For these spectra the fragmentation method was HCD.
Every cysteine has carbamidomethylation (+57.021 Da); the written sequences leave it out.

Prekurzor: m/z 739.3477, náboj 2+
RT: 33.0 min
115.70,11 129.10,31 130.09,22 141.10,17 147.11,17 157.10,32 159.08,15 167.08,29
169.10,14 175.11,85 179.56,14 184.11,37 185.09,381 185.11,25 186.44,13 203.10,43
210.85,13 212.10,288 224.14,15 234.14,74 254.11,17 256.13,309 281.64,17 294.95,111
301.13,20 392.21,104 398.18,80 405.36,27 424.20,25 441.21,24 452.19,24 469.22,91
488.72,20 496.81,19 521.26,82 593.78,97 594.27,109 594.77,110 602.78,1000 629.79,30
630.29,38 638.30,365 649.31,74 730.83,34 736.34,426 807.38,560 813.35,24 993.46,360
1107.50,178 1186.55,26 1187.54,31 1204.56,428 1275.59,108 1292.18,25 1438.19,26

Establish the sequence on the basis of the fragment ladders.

Precursor: m/z 739.3477; charge: 2+; neutral mass: 1476.681 Da.

y ions, from the C-terminus, starting at water plus a proton (19.018):
y1 147.11: +128.09 = K
y2 234.14: +87.03 = S
y4 392.21: +158.07 = a mass that would fit A + S, or G + T
y5 521.26: +129.05 = E
y6 649.31: +128.05 = Q
y7 736.34: +87.03 = S
y8 807.38: +71.04 = A
y9 993.46: +186.08 = W
y10 1107.50: +114.04 = N
y11 1204.56: +97.06 = P
y12 1275.59: +71.03 = A
Going from the last y ion to the whole peptide (MH+): 202.10 = possibly T + T

These singly charged ions give only part of the sequence: [gap 202.10]APNWASQE[gap 158.07]SK.

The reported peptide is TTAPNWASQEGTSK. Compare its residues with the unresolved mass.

- TT: calculated 202.095, observed 202.10
- GT: calculated 158.069, observed 158.07
The peptide's calculated mass is 1476.684 Da.

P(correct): 0.99
Peak labels: 147.11 y(1), 234.14 y(2), 392.21 y(4), 521.26 y(5), 649.31 y(6), 736.34 y(7), 807.38 y(8), 993.46 y(9), 1107.50 y(10), 1204.56 y(11), 602.78 y(11)(2+), 1275.59 y(12), 638.30 y(12)(2+), 203.10 b(2), 129.10 y(1)-18, 130.09 y(1)-17, 488.72 y(9)-17(2+), 1186.55 y(11)-18, 1187.54 y(11)-17, 593.78 y(11)-18(2+), 594.27 y(11)-17(2+), 629.79 y(12)-17(2+), 185.09 b(2)-18, 256.13 b(3)-18, 175.11 a(2), 730.83 precursor-17(2+), 141.10 AP-28 internal, 159.08 AS internal, 169.10 AP internal, 184.11 PN-28 internal, 212.10 PN internal, 301.13 NW internal, 398.18 PNW internal, 469.22 APNW internal, 594.77 y(11)-17(2+) isotope, 630.29 y(12)-17(2+) isotope